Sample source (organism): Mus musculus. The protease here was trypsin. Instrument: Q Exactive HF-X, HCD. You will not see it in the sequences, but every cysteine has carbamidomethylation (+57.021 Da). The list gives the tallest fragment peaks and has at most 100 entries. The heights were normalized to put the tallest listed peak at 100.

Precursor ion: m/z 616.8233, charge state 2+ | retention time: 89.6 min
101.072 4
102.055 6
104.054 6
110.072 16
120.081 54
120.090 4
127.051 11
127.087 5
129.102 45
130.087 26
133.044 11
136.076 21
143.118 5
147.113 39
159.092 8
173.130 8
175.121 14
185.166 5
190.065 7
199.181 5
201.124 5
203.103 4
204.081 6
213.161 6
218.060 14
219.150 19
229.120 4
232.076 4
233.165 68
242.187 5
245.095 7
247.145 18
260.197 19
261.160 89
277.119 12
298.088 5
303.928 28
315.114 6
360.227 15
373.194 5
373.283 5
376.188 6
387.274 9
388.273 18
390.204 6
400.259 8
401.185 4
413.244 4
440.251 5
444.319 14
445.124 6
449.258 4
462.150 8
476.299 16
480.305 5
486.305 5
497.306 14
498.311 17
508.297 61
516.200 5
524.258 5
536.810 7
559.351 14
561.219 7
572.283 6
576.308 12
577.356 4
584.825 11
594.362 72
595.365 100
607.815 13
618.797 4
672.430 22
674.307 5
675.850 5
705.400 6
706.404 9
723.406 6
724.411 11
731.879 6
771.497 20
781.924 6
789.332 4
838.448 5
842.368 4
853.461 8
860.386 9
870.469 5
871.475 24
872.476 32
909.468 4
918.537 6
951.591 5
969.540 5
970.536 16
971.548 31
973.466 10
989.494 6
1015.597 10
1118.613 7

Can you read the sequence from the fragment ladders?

With a charge of 2+, the precursor at m/z 616.8233 amounts to 1231.632 Da as a neutral molecule.

Here is the y series, read from the C-terminus and starting from water plus a proton (19.018):
y1 147.113: +128.095 = K
y2 260.197: +113.084 = L/I
y3 373.283: +113.086 = L/I
y4 444.319: +71.036 = A
y5 559.351: +115.032 = D
y6 672.430: +113.079 = L/I
y7 771.497: +99.067 = V
y8 918.537: +147.040 = M(+15.99)
y9 1015.597: +97.060 = P
How far from the last y ion to MH+? 217.04 = possibly C(+57.02) + G (order not shown)

b-ion ladder, read starting at the N-terminus, from a single proton (1.007):
b2 218.060: +217.053 = possibly C(+57.02) + G (order not shown)
b3 315.114: +97.054 = P
b4 462.150: +147.036 = M(+15.99)
b5 561.219: +99.069 = V
b6 674.307: +113.088 = L/I
b7 789.332: +115.025 = D
b9 973.466: +184.134 = possibly A + L/I (order not shown)
The whole peptide (MH+ - H2O) lies 241.16 above the last b ion, matching possibly K + L/I (order not shown)

That gives <gap 217.053>PM[+15.9949]VLDALLK; these steps do not settle the rest. L = Leu or Ile.

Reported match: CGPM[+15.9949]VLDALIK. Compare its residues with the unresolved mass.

C[+57.0215]G accounts for the 217.053 gap (calc. 217.052).
Peptide mass: 1231.630 Da (calculated).

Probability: 0.99
Marked peaks: 104.054 (imm M); 129.102 (y(1)-H2O); 130.087 (y(1)-NH3); 133.044 (a(1)); 147.113 (y(1)); 190.065 (a(2)); 218.060 (b(2)); 242.187 (y(2)-H2O); 260.197 (y(2)); 315.114 (b(3)); 373.283 (y(3)); 401.185 (GPM[+15.9949]V internal); 413.244 (LDAL internal); 444.319 (y(4)); 462.150 (b(4)); 476.299 (y(9)-CH4SO²⁺); 508.297 (y(9)²⁺); 536.810 (y(10)²⁺); 559.351 (y(5)); 561.219 (b(5)); 584.825 (precursor-CH4SO²⁺); 607.815 (precursor-H2O²⁺); 672.430 (y(6)); 674.307 (b(6)); 771.497 (y(7)); 789.332 (b(7)); 842.368 (b(8)-H2O); 918.537 (y(8)); 951.591 (y(9)-CH4SO); 973.466 (b(9)); 1015.597 (y(9))